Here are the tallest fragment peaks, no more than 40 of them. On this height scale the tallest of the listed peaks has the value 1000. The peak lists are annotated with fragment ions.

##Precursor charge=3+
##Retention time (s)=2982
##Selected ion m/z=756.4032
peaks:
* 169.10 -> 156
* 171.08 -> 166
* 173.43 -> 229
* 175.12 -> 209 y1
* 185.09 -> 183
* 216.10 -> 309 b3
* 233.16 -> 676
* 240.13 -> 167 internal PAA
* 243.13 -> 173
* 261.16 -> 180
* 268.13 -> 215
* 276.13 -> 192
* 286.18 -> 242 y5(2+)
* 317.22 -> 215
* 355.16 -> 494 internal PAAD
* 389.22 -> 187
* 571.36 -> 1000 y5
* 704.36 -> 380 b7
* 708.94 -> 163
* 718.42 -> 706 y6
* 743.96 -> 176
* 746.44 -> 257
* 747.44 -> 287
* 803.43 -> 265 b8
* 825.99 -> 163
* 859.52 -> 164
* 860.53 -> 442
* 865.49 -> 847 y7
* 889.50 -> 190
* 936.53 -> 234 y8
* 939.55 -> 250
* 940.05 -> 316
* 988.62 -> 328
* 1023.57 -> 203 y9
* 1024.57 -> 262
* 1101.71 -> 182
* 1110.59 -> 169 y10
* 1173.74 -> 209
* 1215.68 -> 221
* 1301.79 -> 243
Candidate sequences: {"SGALEFVVPAADSSAFFPISVR": "90%"}
Formula: C105H159N25O31 | Calculated mass: 2266.1634 Da | Error: +10.7 ppm | Explained intensity: 45% | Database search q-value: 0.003 | Stretches of unproven order: S1-A3, L4-V7, P9-D12, P18-V21

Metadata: The peptides result from digestion with trypsin. These are HCD spectra acquired on Orbitrap Fusion.